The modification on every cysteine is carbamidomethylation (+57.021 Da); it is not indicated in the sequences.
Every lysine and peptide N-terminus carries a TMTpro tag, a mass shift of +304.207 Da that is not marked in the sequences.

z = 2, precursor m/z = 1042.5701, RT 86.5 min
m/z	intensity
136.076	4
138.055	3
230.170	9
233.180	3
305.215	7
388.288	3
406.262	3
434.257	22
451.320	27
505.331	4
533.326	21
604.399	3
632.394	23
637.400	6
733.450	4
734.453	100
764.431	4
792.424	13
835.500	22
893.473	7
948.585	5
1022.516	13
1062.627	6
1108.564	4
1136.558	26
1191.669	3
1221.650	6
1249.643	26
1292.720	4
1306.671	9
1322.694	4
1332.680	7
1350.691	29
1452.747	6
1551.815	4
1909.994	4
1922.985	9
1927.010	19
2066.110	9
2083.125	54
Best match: EVVCTENLTPWK, probability 99%
Chemical formula: C81[13C]14H152N18[15N]4O27S; Error: -0.6 ppm; Explained intensity: 76%; Bond coverage: 11 of 11; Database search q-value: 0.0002; Taxon: Rattus norvegicus; Neutral mass: 2083.126 Da
Ions assigned:
tag ion	305.215
a1	406.262
b1	434.257
y1	451.320
a2	505.331
b2	533.326
a3	604.399
b3	632.394
y2	637.400
y3	734.453
a4	764.431
b4	792.424
y4	835.500
b5	893.473
y5	948.585
b6	1022.516
y6	1062.627
a7	1108.564
b7	1136.558
y7	1191.669
a8	1221.650
b8	1249.643
y8	1292.720
a9	1322.694
b9-H2O	1332.680
b9	1350.691
y9	1452.747
y10	1551.815

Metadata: The analysed material came from Rattus norvegicus. Conditions of this sample: material: hippocampus; time: young adult (8 weeks old at start); tmt mix: ethanol gavage and water gavage rats; fraction: 3. Digestion was done with trypsin. The measurements were made on Q Exactive HF.